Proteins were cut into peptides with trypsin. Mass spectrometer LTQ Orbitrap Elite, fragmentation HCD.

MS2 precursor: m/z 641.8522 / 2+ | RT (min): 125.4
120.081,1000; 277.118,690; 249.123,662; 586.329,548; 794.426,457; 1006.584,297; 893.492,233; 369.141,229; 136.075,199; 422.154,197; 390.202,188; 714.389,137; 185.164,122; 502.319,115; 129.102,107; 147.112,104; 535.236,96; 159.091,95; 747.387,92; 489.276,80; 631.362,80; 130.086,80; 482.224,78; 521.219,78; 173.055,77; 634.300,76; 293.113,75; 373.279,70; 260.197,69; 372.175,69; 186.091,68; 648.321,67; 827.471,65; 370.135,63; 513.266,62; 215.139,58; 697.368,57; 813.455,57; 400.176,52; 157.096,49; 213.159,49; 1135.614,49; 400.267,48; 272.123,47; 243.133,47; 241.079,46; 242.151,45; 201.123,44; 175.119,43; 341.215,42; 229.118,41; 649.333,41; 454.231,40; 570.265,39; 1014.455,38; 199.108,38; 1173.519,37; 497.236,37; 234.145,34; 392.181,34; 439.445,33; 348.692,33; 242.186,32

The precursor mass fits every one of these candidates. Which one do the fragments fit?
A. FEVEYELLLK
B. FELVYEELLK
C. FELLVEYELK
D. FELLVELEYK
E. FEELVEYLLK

The answer is FELVYEELLK, option B. The counts of b and y ions that match are 6 for A, 12 for B, 7 for C, 6 for D and 6 for E.

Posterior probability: 0.99
Peak annotations:
- y1, 147.112
- y2, 260.197
- y3, 373.279
- y4, 502.319
- y5, 631.362
- y6, 794.426
- y7, 893.492
- y8, 1006.584
- y9, 1135.614
- b2, 277.118
- b3, 390.202
- b4, 489.276
- y1-18, 129.102
- y1-17, 130.086
- y2-18, 242.186
- a2, 249.123
- internal LV-28, 185.164
- internal LV, 213.159
- internal EL-28, 215.139
- internal EL, 243.133
- internal YE, 293.113
- internal EEL, 372.175
- internal VYE, 392.181
- internal YEE, 422.154
- internal VYEE, 521.219
- internal YEEL, 535.236
- imm. F, 120.081
- imm. Y, 136.075